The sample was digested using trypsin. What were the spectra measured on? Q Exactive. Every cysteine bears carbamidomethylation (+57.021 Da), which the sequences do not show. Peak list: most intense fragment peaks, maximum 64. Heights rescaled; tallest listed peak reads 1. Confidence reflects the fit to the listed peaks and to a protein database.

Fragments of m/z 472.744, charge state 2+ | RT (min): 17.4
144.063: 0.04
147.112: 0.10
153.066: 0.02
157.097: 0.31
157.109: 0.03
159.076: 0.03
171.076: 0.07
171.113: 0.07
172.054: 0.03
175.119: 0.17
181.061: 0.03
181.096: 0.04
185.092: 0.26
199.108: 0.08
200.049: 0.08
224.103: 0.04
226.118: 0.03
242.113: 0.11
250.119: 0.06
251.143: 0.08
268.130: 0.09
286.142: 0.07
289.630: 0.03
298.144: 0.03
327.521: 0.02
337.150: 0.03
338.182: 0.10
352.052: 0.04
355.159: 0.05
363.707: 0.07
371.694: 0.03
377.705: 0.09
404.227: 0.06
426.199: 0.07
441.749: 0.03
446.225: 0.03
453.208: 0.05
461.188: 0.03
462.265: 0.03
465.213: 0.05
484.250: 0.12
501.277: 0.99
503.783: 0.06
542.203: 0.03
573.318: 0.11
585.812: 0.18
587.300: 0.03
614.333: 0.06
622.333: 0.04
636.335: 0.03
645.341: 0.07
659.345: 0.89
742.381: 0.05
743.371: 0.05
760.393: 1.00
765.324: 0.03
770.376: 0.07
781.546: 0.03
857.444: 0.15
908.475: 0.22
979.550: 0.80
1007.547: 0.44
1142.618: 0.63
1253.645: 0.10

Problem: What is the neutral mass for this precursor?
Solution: That works out to 943.473 Da: (m/z − 1.00728) × 2.

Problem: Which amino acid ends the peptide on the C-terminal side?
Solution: Arginine (R).

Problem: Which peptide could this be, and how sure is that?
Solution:
#1 SPTSAPTQR - very high

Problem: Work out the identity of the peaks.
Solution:
y1 +R: 175.119
y3 +TQ: 404.227
y4 +P: 501.277
y4++: 251.143
y6 +SA: 659.345
y7 +T: 760.393
y8 +P: 857.444
b2 +SP: 185.092
b3 +T: 286.142
b8: 770.376
y1-H2O: 157.109
y4-NH3: 484.250
y7-H2O: 742.381
y7-NH3: 743.371
y7-H2O++: 371.694
b3-H2O: 268.130
b4-H2O: 355.159
b5-H2O: 426.199
a2: 157.097
SA internal: 159.076
PT-CO internal: 171.113
PT-H2O internal: 181.096
PT internal: 199.108